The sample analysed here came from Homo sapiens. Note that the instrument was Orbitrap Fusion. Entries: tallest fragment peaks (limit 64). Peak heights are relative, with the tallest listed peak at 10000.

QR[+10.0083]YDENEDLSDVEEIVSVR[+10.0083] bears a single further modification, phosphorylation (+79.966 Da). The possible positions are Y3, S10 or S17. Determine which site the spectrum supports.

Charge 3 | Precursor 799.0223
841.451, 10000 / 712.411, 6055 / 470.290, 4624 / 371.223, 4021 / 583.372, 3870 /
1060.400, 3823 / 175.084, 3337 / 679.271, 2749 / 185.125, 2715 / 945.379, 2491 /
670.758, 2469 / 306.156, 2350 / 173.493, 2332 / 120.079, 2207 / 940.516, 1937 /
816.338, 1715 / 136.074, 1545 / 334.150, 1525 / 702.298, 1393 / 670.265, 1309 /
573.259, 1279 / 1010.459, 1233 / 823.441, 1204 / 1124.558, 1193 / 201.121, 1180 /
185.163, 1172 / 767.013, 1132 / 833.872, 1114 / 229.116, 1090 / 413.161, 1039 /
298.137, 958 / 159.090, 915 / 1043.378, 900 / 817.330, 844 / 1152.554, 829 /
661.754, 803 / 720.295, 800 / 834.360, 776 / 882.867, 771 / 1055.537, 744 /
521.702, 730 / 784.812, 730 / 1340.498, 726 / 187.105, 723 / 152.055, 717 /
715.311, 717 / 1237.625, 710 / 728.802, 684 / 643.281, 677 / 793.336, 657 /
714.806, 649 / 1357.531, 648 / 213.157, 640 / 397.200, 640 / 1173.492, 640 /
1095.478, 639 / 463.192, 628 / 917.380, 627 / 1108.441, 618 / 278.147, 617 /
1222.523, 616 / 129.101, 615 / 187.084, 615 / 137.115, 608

Modified at S10: QR[+10.0083]YDENEDLS[+79.9663]DVEEIVSVR[+10.0083]. The fragment evidence, b(6) at 816.338, b(7) at 945.379 and b(8) at 1060.400, agrees with S10 but not with Y3. Fits S10, not S17: y(4) at 470.290, y(6) at 712.411 and y(7) at 841.451.

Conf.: high, 99%
Peak assignments: 136.074 imm Y, 185.125 y(1), 185.163 int. IV-CO, 187.105 int. VS, 201.121 int. DL-CO, 213.157 int. IV, 229.116 int. DL, 278.147 b(2)-NH3, 371.223 y(3), 470.290 y(4), 521.702 b(8)-H2O^2, 573.259 b(4), 583.372 y(5), 670.758 b(10)^2, 679.271 b(11)-H3PO4^2, 702.298 b(5), 712.411 y(6), 728.802 b(12)-H3PO4^2, 793.336 precursor-NH3^3, 816.338 b(6), 817.330 b(6) 13C, 823.441 y(7)-H2O, 841.451 y(7), 917.380 a(7), 940.516 y(8), 945.379 b(7), 1043.378 b(8)-NH3, 1055.537 y(9), 1060.400 b(8), 1124.558 y(10)-H3PO4, 1173.492 b(9), 1222.523 y(10), 1340.498 b(10), 1357.531 b(11)-H3PO4